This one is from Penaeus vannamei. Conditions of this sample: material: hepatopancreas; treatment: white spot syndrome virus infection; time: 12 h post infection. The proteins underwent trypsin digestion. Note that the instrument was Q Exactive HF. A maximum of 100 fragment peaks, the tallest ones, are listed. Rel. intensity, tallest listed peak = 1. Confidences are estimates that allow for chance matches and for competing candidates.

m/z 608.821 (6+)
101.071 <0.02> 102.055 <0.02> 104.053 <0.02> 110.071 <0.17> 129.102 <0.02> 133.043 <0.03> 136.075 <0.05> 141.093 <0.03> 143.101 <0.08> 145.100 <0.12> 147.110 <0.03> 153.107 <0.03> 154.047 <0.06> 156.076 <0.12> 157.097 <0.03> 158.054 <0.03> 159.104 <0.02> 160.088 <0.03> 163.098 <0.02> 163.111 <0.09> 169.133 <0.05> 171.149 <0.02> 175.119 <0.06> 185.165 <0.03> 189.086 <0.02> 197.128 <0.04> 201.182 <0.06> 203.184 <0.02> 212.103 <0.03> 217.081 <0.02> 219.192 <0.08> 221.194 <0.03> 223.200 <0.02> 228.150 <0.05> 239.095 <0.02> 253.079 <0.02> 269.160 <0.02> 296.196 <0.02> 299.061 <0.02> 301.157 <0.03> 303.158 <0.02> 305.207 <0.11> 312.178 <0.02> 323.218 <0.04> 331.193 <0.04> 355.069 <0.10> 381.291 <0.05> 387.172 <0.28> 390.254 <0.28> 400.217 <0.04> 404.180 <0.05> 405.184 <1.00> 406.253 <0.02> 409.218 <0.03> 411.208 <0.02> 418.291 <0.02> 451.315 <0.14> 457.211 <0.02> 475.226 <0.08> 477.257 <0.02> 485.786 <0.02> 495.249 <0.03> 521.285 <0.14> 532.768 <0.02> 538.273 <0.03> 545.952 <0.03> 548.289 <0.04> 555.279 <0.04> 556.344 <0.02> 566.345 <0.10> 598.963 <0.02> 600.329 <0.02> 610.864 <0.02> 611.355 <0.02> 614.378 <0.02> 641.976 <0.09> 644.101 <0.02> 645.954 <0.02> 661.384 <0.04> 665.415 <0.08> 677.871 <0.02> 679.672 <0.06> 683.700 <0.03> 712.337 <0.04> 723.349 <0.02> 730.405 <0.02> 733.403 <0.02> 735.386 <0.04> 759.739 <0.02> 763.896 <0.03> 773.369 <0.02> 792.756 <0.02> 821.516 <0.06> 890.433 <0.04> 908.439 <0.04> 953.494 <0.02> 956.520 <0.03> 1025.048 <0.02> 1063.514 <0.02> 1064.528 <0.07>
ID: [+304.2054]-TDPNQSEPVVVEHGLEFSGTHLK[+304.2054]PEHR
Probability: 90%
Molecular formula: C146[13C]14H251N45[15N]2O50
Theoretical neutral mass: 3646.8953 Da
Backbone bonds with an ion: 13 of 26
Measured neutral mass: 3646.882 Da
Order not fixed by the main ion series: P3-V9, V11-E12, G14-F17, S18-G19, H21-L22, P24-E25
What each peak is:
175.119  y1
312.178  y2
538.273  y4
485.786  y5^2
610.864  y7^2
661.384  y8^2
733.403  y10^2
956.520  y14^2
1025.048  y15^2
683.700  y15^3
759.739  y17^3
792.756  y18^3
406.253  b1
521.285  b2
600.329  b3-H2O
101.071  imm(Q)
102.055  imm(E)
110.071  imm(H)